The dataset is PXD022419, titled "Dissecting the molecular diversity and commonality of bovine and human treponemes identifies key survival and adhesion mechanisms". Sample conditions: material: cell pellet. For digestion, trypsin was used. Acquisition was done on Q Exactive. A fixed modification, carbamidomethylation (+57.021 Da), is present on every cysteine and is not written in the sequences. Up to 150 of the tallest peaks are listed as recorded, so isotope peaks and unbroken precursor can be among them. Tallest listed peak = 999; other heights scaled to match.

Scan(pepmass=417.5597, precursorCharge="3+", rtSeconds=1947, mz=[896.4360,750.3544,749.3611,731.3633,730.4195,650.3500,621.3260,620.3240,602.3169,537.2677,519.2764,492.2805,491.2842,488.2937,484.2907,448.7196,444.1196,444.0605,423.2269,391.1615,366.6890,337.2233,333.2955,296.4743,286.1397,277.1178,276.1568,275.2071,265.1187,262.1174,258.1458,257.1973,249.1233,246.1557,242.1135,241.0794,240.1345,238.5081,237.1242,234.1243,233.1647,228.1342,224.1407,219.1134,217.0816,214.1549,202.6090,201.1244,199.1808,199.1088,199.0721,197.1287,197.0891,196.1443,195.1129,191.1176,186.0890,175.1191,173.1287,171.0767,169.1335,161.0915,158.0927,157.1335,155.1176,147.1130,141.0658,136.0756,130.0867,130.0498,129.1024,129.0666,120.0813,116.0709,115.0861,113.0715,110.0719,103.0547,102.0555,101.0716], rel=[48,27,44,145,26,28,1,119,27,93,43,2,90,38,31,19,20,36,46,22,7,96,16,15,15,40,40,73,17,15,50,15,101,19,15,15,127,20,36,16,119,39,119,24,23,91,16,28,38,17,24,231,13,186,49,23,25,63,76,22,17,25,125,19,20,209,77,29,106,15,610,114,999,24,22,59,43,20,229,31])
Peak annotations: 147.1130: y1 | 275.2071: y2 | 491.2842: y4 | 620.3240: y5 | 749.3611: y6 | 896.4360: y7 | 448.7196: y7^2 | 129.1024: y1-18 | 130.0867: y1-17 | 257.1973: y2-18 | 602.3169: y5-18 | 731.3633: y6-18 | 224.1407: b2-18 | 337.2233: b3-18 | 484.2907: b4-18 | 101.0716: a1 | 214.1549: a2 | 102.0555: imm E | 120.0813: imm F | 621.3260: y5 iso1
Peptide candidates:
1) QILFEESEKK: very high
Modified residues: none
Calculated monoisotopic mass: 1249.6554 Da
Precursor error: +1.5 ppm
Cleavages seen: 6 of 9
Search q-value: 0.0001
Measured neutral mass: 1249.657 Da